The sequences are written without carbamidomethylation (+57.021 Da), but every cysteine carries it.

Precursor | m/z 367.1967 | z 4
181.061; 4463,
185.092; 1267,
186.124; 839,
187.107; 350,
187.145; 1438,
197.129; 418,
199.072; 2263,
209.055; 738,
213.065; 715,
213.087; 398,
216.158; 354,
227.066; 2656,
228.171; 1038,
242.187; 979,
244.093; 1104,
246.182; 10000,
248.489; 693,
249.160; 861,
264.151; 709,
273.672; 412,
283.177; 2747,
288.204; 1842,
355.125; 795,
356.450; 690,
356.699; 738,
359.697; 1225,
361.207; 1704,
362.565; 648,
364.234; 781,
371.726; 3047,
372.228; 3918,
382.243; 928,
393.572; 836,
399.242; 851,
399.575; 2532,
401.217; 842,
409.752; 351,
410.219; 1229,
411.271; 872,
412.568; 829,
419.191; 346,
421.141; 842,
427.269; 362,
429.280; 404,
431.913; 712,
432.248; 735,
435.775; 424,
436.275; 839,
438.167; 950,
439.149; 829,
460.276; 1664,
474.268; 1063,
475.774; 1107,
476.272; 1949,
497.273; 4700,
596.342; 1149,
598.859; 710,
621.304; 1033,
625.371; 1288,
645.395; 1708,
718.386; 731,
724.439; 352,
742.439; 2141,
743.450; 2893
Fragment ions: 410.219 is y7^2, 359.697 is y6^2, 249.160 is a2, 401.217 is y7-18^2, 718.386 is y6, 273.672 is y4^2, 216.158 is y3^2
Candidates:
1) YLAEVATGDDKKR (0.90)
PTMs: none; Calculated monoisotopic mass: 1464.7573 Da; Error: +0.3 ppm; Protein: 14-3-3 protein sigma (SFN, P31947); Position in protein: 130-142; Protein's organism: Homo sapiens; Measured neutral mass: 1464.758 Da; Stretches of unproven order: Y1-A6, G8-D9, K11-R13

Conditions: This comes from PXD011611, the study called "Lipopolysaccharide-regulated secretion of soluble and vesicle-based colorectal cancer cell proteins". The sample is from Homo sapiens. Conditions of this sample: health: colorectal cancer. Cleaved with trypsin. Data were collected with HCD fragmentation on Q Exactive.